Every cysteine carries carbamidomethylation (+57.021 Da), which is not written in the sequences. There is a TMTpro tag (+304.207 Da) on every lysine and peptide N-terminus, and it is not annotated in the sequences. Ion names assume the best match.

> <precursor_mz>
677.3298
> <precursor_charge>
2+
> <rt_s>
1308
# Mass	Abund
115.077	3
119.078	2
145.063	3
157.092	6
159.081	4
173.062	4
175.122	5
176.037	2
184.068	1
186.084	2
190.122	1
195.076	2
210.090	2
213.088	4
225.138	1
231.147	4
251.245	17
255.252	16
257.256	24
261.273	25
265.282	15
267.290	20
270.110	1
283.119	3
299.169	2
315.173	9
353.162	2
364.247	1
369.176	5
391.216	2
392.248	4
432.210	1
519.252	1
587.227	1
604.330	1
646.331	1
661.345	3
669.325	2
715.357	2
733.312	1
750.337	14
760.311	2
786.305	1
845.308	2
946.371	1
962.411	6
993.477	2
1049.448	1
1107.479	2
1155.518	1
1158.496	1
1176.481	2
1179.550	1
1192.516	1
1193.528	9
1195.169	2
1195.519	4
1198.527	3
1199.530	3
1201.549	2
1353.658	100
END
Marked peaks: precursor+ (1353.658), y8+ (750.337), y10+ (962.411), y1+ (175.122), b1+ (392.248), b4+ (661.345), b8+ (993.477), a1+ (364.247), b3+ (604.330), y8-NH3+ (733.312), y5+ (519.252), b10+ (1179.550)
Plausible peptides:
- SPDGSSTGADR (90%)
PTMs: only the fixed ones; Share of listed intensity explained: 38%; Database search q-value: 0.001; Source protein: Zinc phosphodiesterase ELAC protein 2 (Elac2, A0A9J7GFK2); Location: 223-233; Species: Cricetulus griseus; Measured neutral mass: 1352.645 Da

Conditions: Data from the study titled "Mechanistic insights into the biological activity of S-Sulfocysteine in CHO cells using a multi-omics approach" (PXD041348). The sample derives from Cricetulus griseus. Conditions of this sample: run type: fraction series; strain: CHO-K1 GS; material: cells; extract: tryptic peptides, high pH reversed-phase fraction; fraction: fraction 1. Proteolysis: trypsin. The mass spectrometer was timsTOF Pro.